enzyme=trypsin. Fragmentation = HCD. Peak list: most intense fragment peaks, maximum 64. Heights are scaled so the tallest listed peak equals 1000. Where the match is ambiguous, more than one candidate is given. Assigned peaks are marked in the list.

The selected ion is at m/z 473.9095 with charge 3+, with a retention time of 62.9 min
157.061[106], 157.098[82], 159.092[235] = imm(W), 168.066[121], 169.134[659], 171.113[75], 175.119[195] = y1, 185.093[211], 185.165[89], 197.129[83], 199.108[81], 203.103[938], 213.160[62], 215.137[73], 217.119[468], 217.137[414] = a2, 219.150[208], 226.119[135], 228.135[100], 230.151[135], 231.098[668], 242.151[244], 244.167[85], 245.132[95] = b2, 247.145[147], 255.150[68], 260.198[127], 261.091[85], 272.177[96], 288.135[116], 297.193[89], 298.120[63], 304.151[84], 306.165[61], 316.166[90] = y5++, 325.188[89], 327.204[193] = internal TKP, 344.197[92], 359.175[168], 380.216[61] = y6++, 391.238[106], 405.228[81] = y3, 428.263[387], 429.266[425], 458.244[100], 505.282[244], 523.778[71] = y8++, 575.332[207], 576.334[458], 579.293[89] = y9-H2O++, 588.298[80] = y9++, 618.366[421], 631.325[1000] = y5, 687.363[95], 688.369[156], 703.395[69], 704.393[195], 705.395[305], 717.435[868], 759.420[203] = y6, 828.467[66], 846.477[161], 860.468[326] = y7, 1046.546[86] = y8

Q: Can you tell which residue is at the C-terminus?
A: Residue: arginine (R).

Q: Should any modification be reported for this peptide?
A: Nope.

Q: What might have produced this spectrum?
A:
1. LMEWTKPEVMR (very strong, 99%)

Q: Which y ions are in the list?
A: y1, y3, y5, y6, y7, y8 and y9.

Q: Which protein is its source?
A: Serpin B6 (serpinb14, E7EXC4), residues 313 to 323.

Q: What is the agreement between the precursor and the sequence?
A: m/z (calc) = 473.9090; error = +1.2 ppm.

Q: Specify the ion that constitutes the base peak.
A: m/z 631.325 is y5: the last 5 residues (PEVMR), charge 1+.